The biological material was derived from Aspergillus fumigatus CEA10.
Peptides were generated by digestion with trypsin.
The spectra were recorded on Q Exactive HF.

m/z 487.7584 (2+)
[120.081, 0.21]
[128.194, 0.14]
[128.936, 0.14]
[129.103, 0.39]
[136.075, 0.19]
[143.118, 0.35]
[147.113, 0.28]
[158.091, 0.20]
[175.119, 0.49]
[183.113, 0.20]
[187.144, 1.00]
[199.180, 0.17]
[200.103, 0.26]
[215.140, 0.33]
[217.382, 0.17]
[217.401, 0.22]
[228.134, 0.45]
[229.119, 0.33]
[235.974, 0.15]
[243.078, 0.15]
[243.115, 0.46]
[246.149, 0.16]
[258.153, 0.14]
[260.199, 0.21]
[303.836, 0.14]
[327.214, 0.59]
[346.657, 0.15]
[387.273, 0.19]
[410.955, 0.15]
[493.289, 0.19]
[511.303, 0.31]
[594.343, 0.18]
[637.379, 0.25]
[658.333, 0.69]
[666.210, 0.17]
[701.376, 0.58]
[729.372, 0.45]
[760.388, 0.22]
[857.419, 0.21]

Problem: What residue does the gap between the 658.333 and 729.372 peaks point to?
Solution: Taking the difference yields 71.039, in agreement with alanine (A), residue mass 71.037.

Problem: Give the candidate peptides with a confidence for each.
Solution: VARPSM(+15.99)AQV
Estimated probability: 0.99

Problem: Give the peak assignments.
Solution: y2 at 246.149; b3 at 327.214; b5 at 511.303; b6 at 658.333; b7 at 729.372; b8 at 857.419; y2-H2O at 228.134; y2-NH3 at 229.119; b5-H2O at 493.289; a2 at 143.118; a7 at 701.376

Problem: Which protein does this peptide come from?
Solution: MARVEL domain-containing protein (KXV57_003176, A0A229WBG5), residues 167 to 175.